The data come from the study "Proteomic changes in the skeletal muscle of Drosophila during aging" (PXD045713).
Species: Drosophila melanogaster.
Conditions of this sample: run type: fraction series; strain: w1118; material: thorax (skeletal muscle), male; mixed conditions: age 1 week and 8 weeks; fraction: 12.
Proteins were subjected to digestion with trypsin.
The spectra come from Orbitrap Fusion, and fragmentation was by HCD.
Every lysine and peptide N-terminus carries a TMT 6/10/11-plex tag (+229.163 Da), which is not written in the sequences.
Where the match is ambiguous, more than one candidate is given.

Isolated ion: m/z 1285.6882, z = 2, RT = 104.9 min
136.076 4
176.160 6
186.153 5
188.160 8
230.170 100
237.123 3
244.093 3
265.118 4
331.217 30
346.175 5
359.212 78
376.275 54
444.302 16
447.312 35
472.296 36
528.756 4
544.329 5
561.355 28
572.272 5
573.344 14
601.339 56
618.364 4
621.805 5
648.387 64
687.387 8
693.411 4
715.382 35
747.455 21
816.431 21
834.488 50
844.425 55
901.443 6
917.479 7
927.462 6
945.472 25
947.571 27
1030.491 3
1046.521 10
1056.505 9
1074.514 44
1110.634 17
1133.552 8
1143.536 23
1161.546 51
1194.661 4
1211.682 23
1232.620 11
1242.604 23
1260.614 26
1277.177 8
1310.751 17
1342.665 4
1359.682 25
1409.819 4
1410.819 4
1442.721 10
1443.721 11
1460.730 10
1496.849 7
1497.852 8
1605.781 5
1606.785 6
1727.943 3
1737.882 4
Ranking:
- ELENETESVVTYLSVSNAK (99%)
Monoisotopic mass: 2569.3529 Da
Precursor error: +3.5 ppm
Matched intensity: 95%
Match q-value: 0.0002
Source protein: Probable transaldolase (Taldo, Q9W1G0)
Protein positions: 262-280
Taxon: Drosophila melanogaster
Residues the ladder does not order: none
Peak assignments: y1 +K (376.275); y2 +A (447.312); y3 +N (561.355); y4 +S (648.387); y5 +V (747.455); y6 +S (834.488); y7 +L (947.571); y8 +Y (1110.634); y9 +T (1211.682); y10 +V (1310.751); y11 +V (1409.819); y12 +S (1496.849); b1 +E (359.212); b2 +L (472.296); b3 +E (601.339); b4 +N (715.382); b5 +E (844.425); b6 +T (945.472); b7 +E (1074.514); b8 +S (1161.546); b9 +V (1260.614); b10 +V (1359.682); b11 +T (1460.730); y3-NH3 (544.329); y9-NH3 (1194.661); b6-H2O (927.462); b7-H2O (1056.505); b8-H2O (1143.536); b9-H2O (1242.604); b10-NH3 (1342.665); b11-H2O (1442.721); b12-H2O (1605.781); a1 (331.217); a2 (444.302); a3 (573.344); a4 (687.387); a5 (816.431); a6 (917.479); a7 (1046.521); a8 (1133.552); a9 (1232.620); precursor-NH3^2+ (1277.177); int. TY-CO (237.123); int. EN (244.093); int. TY (265.118); imm Y (136.076); whole tag (230.170); y11 13C (1410.819); b11-H2O 13C (1443.721); y12 13C (1497.852); b12-H2O 13C (1606.785)